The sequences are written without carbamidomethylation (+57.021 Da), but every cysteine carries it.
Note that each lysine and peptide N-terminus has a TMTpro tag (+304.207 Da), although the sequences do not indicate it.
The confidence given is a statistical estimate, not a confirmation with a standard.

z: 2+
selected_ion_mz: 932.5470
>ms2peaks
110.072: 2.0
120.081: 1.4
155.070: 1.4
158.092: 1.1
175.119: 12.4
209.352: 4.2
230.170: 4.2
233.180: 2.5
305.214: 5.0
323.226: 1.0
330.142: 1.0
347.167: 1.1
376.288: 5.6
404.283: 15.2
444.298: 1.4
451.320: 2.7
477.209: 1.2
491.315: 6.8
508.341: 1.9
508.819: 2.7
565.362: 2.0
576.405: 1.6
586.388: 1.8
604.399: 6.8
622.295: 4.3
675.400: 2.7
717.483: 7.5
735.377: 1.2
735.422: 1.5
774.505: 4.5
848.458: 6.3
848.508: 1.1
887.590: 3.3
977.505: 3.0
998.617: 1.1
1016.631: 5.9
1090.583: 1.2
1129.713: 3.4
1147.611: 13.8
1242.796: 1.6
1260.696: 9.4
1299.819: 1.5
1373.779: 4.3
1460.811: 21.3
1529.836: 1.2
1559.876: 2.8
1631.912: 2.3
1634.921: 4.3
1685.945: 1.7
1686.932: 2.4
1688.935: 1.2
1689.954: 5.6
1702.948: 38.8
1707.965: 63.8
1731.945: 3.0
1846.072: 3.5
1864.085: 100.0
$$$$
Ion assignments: y(1)+ (175.12) | y(3)+ (347.17) | y(6)+ (622.30) | y(7)+ (735.38) | y(8)+ (848.46) | y(9)+ (977.51) | y(10)+ (1090.58) | y(11)+ (1147.61) | y(12)+ (1260.70) | y(13)+ (1373.78) | y(14)+ (1460.81) | b(1)+ (404.28) | b(2)+ (491.32) | b(3)+ (604.40) | b(4)+ (717.48) | b(5)+ (774.51) | b(6)+ (887.59) | b(7)+ (1016.63) | b(8)+ (1129.71) | b(9)+ (1242.80) | b(10)+ (1299.82) | y(1)-NH3+ (158.09) | y(3)-NH3+ (330.14) | y(4)-NH3+ (477.21) | b(3)-H2O+ (586.39) | b(7)-H2O+ (998.62) | a(1)+ (376.29) | a(3)+ (576.41) | precursor+ (1864.09) | Imm-F (120.08) | cleaved tag (305.21)
Interpretation: VSLLGLELLGAFGDR, high
PTMs: only the fixed ones | Calculated mass: 1863.0790 Da | Precursor error: +0.2 ppm | Explained intensity: 61% | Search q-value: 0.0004 | Source protein: CLIP-associating protein 2 isoform X1 (CLASP2, A0A9F5ICQ4) | Location: 66-80 | Protein's organism: Python bivittatus | Order taken from the database: A11-F12, G13-D14

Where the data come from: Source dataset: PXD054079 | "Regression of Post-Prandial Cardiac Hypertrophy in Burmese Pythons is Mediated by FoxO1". Sample from Python bivittatus. Sample details: material: heart ventricle tissue; mixed: pooled feeding timepoints (TMT multiplex). Proteins were cut into peptides with trypsin. MS instrument: Q Exactive HF-X. Peaks come from MaxQuant's processed lists, in which most multiply charged fragments are given as 1+.